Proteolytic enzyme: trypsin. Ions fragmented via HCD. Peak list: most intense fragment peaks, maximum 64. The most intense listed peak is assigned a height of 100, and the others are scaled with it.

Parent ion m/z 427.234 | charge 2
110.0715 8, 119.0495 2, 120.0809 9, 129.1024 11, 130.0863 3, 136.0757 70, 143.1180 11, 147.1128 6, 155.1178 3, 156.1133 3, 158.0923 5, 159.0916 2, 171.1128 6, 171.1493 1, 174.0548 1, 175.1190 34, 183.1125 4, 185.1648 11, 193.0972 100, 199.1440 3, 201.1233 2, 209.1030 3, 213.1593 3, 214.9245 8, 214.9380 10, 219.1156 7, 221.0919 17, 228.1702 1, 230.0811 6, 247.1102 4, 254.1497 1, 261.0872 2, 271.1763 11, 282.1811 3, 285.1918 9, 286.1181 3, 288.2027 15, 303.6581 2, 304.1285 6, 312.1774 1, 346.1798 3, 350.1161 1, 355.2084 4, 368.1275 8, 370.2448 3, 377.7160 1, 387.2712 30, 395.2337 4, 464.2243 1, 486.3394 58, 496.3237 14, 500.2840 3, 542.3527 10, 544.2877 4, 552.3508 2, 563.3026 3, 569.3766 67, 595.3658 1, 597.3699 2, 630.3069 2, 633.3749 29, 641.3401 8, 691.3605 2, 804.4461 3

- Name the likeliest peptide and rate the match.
  GYM(+15.99)VVLR
Probability: 99%

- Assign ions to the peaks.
  136.0757 immonium Y; 158.0923 y1-NH3; 171.1493 VV-CO internal; 175.1190 y1; 185.1648 VL-CO internal; 193.0972 a2; 199.1440 VV internal; 213.1593 VL internal; 219.1156 M(+15.99)V-CO internal; 221.0919 b2; 247.1102 M(+15.99)V internal; 271.1763 y2-NH3; 288.2027 y2; 304.1285 b3-CH4SO; 346.1798 M(+15.99)VV internal; 350.1161 b3-H2O; 368.1275 b3; 370.2448 y3-NH3; 387.2712 y3; 395.2337 precursor-CH4SO++; 486.3394 y4; 569.3766 y5-CH4SO; 633.3749 y5

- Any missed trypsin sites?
  No.